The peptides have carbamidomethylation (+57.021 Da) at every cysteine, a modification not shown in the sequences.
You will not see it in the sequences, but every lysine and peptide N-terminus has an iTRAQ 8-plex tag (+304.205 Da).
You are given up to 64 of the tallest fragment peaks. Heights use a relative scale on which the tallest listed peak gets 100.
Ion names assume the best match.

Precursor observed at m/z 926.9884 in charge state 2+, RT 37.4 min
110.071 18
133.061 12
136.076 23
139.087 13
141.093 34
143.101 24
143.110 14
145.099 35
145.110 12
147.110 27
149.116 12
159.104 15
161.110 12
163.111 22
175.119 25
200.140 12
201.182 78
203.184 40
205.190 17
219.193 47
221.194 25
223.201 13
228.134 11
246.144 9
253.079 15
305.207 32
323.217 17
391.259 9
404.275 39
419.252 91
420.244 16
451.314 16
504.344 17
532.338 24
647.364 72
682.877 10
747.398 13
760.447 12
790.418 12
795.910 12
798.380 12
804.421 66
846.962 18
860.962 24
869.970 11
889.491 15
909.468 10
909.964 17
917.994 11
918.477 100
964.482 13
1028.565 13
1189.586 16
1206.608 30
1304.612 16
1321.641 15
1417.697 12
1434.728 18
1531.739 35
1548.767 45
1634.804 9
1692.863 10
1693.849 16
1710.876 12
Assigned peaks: 133.061 y1; 246.144 y2; 964.482 y8; 1206.608 y10; 1321.641 y11; 1434.728 y12; 419.252 b1; 532.338 b2; 647.364 b3; 760.447 b4; 889.491 b5; 747.398 b10²⁺; 804.421 b11²⁺; 860.962 b12²⁺; 228.134 y2-H2O; 1189.586 y10-NH3; 1304.612 y11-NH3; 1417.697 y12-NH3; 1028.565 b6-NH3; 795.910 b11-NH3²⁺; 391.259 a1; 504.344 a2; 918.477 precursor-NH3²⁺; 136.076 imm. Y
Assignment: NLDIERPSYTNLN
ID confidence: 99%
Close rivals: none close
Molecular formula: C73[13C]7H129N22[15N]O27
Theoretical neutral mass: 1851.9633 Da
Error: -0.6 ppm
Intensity explained: 43%
Bonds covered: 8 of 12
Specificity: one end was not made by the enzyme
Order not shown by the fragments: R6-T10

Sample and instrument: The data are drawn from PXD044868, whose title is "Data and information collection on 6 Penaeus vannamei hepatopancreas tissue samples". Source organism: Penaeus vannamei. Sample details: material: hepatopancreas; treatment: white spot syndrome virus infection; time: 12 h post infection. Proteolysis was carried out with trypsin. Measured on Q Exactive HF.